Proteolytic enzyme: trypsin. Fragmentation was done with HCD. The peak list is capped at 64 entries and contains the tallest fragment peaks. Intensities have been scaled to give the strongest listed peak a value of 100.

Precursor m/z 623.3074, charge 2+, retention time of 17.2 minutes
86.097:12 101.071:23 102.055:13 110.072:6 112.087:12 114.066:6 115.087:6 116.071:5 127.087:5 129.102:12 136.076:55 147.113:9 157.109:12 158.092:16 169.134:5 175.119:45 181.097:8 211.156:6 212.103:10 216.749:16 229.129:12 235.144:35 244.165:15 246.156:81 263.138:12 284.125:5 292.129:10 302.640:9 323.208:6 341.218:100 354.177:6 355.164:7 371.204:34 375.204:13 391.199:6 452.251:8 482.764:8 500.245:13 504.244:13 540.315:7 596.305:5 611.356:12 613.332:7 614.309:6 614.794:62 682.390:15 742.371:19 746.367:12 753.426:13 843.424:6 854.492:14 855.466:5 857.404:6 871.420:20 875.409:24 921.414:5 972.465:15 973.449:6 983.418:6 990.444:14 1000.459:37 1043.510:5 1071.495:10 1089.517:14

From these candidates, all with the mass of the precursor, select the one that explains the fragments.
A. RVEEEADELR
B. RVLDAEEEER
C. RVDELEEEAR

(C)
The matched b and y ions number 4 for A, 4 for B and 15 for C.

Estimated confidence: very strong, 99%
Peak assignments: 86.097 -> L/I immonium, 102.055 -> E immonium, 112.087 -> R-NH3 immonium, 157.109 -> y1-H2O+, 158.092 -> y1-NH3+, 175.119 -> y1+, 229.129 -> y2-NH3+, 246.156 -> y2+, 354.177 -> b3-NH3+, 371.204 -> b3+, 375.204 -> y3+, 500.245 -> b4+, 504.244 -> y4+, 596.305 -> b5-NH3+, 613.332 -> b5+, 614.309 -> p-H2O++, 614.794 -> p-NH3++, 742.371 -> b6+, 746.367 -> y6+, 843.424 -> a7+, 857.404 -> y7-H2O+, 871.420 -> b7+, 875.409 -> y7+, 972.465 -> a8+, 983.418 -> b8-NH3+, 990.444 -> y8+, 1000.459 -> b8+, 1071.495 -> b9+, 1089.517 -> y9+
Probably co-isolated: VYQTAAAAQPPK, 2+, precursor 622.83. Ions: 147.113 -> y1+, 244.165 -> y2+, 263.138 -> b2+, 341.218 -> y3+, 391.199 -> b3+, 540.315 -> y5+, 611.356 -> y6+, 682.390 -> y7+, 753.426 -> y8+